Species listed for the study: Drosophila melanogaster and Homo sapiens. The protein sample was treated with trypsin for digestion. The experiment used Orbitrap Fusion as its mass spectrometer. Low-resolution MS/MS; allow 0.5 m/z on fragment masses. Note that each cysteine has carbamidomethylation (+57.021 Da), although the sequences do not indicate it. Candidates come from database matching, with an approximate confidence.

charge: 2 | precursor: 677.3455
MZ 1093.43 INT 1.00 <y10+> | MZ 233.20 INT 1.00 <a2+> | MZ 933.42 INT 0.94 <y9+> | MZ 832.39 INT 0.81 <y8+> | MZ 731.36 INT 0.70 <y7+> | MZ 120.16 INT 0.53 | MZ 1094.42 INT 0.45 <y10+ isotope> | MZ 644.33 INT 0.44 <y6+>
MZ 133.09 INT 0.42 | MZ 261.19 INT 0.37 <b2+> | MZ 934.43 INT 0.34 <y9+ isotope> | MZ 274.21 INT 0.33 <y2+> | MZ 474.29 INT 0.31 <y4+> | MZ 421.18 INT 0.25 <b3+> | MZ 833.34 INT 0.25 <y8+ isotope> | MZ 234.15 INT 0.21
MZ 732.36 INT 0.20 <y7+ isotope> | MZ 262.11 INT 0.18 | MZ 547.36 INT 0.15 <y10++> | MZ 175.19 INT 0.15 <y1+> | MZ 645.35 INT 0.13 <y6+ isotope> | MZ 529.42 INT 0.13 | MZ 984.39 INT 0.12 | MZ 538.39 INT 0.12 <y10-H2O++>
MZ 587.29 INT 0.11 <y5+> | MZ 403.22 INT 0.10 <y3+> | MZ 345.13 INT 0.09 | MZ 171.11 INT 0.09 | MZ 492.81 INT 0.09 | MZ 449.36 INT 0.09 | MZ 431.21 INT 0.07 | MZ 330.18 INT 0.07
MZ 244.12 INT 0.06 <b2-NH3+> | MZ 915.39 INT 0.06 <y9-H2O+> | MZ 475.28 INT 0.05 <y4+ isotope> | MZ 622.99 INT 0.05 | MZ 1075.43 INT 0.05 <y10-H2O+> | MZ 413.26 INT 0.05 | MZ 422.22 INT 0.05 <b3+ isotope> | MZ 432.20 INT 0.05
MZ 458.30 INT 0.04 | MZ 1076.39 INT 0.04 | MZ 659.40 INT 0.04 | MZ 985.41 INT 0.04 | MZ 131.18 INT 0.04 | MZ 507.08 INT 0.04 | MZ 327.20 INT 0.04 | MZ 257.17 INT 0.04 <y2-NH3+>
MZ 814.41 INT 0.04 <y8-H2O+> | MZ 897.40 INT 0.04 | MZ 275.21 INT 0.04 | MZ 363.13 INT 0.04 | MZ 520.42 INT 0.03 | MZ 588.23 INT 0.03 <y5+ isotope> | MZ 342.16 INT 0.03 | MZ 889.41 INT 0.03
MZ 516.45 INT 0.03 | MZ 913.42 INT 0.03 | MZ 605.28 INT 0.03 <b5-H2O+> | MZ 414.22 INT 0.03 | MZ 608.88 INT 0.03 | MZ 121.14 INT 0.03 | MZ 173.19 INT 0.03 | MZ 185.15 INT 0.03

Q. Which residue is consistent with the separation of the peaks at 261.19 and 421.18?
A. The observed gap, 159.99, agrees with the residue mass of cysteine (C) with carbamidomethylation, 160.03.

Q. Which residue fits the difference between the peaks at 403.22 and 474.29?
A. The residue matching the gap of 71.07 is alanine (A), residue mass 71.04.

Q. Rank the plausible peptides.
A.
1. FLCTTSGIAEVR: 99%

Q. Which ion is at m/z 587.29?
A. m/z 587.29 is identified as y5+, representing the last 5 residues (IAEVR), charge 1+.

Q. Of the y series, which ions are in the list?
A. y1, y2, y3, y4, y5, y6, y7, y8, y9 and y10.

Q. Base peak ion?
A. The identity of the m/z 1093.43 peak is y10+: the last 10 residues (CTTSGIAEVR), charge 1+.

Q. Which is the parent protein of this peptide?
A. Integrator complex subunit 1 (IntS1, Q9W1C5, Drosophila melanogaster), residues 330 to 341.